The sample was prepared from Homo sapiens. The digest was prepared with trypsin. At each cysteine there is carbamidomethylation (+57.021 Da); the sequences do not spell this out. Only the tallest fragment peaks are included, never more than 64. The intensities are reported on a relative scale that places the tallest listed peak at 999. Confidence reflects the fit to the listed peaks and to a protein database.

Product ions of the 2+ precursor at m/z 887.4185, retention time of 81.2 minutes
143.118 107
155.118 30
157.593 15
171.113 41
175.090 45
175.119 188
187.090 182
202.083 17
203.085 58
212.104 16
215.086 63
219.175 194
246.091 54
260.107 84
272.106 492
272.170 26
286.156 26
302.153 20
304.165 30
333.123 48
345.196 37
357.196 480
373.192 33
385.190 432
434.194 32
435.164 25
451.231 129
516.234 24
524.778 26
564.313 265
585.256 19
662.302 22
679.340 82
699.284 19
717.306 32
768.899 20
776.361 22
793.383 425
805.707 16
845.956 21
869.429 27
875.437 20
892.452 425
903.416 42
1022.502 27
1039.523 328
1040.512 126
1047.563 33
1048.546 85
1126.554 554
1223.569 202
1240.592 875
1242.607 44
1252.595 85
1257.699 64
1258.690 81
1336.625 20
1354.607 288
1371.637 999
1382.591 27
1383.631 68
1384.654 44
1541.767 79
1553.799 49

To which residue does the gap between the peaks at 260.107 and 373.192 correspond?
The step is 113.085; leucine or isoleucine (L/I) has residue mass 113.084 and matches it.

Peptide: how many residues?
It contains 15 residues.

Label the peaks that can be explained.
a2 175.090 | y1 175.119 | b2 203.085 | b3 260.107 | y2 304.165 | a4 345.196 | b4 373.192 | y3 451.231 | y4 564.313 | y5 679.340 | y6-NH3 776.361 | y6 793.383 | y11-H2O 1383.631

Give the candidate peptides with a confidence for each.
1. AMGIM[+15.9949]NSFLNDIFER [99%]

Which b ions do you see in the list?
b2, b3 and b4.

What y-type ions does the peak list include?
y1, y2, y3, y4, y5 and y6.

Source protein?
Putative histone H2B type 2-C (H2BC20P, Q6DN03), residues 59 to 73; number of other genes with the same peptide: 1.